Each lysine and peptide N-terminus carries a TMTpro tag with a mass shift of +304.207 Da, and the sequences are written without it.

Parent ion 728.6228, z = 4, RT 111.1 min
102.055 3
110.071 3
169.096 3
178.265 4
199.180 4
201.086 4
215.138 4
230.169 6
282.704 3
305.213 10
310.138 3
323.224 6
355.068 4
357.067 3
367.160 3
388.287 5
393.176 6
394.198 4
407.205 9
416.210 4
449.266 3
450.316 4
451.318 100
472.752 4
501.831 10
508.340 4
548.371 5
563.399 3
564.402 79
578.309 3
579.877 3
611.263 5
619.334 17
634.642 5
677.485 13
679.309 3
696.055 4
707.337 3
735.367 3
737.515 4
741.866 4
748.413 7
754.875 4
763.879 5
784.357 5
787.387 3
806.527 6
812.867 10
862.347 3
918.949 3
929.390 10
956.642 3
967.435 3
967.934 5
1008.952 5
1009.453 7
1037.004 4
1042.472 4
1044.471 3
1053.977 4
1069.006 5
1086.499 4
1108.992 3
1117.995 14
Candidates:
  GSTS[+79.9663]PDLLM[+15.9949]HQGPPDTAEIIK: 85%
  GST[+79.9663]SPDLLM[+15.9949]HQGPPDTAEIIK: 15%
Molecular formula: C111[13C]14H206N27[15N]4O43PS
Calculated mass: 2910.4695 Da
Explained intensity: 68%
Bond coverage: 10 of 20
Neutral mass: 2910.462 Da
Fragment assignments (first sequence):
- y1 +K, 451.32
- y2 +I, 564.40
- y2 2+, 282.70
- y3 +I, 677.49
- y4 +E, 806.53
- b2 +GS, 449.27
- b6, 929.39
- b7 +L, 1042.47
- b11 2+, 784.36
- b12 2+ +G, 812.87
- b15 2+ +PPD, 967.44
- b18 2+ +TAE, 1118.00
- b4-H3PO4, 619.33
- b11-H3PO4 2+, 735.37
- b12-H3PO4 2+, 763.88
- b16-H2O 2+, 1008.95
- b16-NH3 2+, 1009.45
- b17-H2O 2+, 1044.47
- b18-H3PO4 2+, 1069.01
- b18-H2O 2+, 1108.99
- AE internal, 201.09
- PPD internal, 310.14
- GPPD internal, 367.16
- PPDTAE internal, 611.26
- imm E, 102.06
- imm H, 110.07
- cleaved tag, 305.21
- b15 2+ M+1, 967.93

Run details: Sample conditions: fraction: 1. Protein digestion was performed with trypsin. Dissociation method: HCD.